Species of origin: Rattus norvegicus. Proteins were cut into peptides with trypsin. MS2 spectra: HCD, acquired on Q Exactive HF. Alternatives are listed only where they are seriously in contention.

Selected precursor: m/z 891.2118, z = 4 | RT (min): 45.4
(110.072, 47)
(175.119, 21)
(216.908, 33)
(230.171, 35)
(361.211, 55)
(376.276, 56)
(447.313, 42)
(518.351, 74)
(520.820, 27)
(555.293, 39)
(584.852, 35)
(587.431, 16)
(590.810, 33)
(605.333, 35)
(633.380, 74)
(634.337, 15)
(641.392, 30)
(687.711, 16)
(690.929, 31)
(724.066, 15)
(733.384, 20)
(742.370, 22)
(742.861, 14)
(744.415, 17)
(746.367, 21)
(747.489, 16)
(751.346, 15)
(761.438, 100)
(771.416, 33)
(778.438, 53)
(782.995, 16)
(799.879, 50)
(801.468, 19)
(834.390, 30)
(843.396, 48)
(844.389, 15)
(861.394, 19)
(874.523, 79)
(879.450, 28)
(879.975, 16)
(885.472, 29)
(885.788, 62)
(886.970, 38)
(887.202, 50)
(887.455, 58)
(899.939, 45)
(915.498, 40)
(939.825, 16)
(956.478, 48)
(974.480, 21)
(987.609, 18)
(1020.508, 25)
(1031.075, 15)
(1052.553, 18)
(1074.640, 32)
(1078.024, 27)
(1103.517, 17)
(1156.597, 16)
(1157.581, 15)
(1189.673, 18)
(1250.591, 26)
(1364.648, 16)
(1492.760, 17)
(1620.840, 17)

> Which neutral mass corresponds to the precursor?
3560.818 Da, where the mass equals 4 times (m/z − 1.00728).

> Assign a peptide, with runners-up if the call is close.
(tmt)-K(tmt)PC(cam)PVQIVLAHEDDHNFELDEEALER
Probability: 99%

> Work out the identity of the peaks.
immonium H = 110.072, y1 = 175.119, intact tag = 230.171, b5++ = 520.820, b6++ = 584.852, b1 = 587.431, b7++ = 641.392, b14+++ = 687.711, b8++ = 690.929, b15+++ = 733.384, y6 = 746.367, y12++ = 751.346, b16+++ = 771.416, b10++ = 782.995, y7-H2O = 843.396, y7 = 861.394, y8-H2O = 956.478, y8 = 974.480, b14++ = 1031.075, y9 = 1103.517, b16++ = 1156.597, y10 = 1250.591, y11 = 1364.648, b24-H2O++ = 1620.840
Probable co-eluting peptide: (tmt)-MPFPVNHGASSEDSLLQDAAK(tmt) [z=3] - y1 = 376.276, y2 = 447.313, y3 = 518.351, b3 = 605.333, y4 = 633.380, y5 = 761.438, y6 = 874.523, b6 = 915.498, y7 = 987.609, b7 = 1052.553, y8 = 1074.640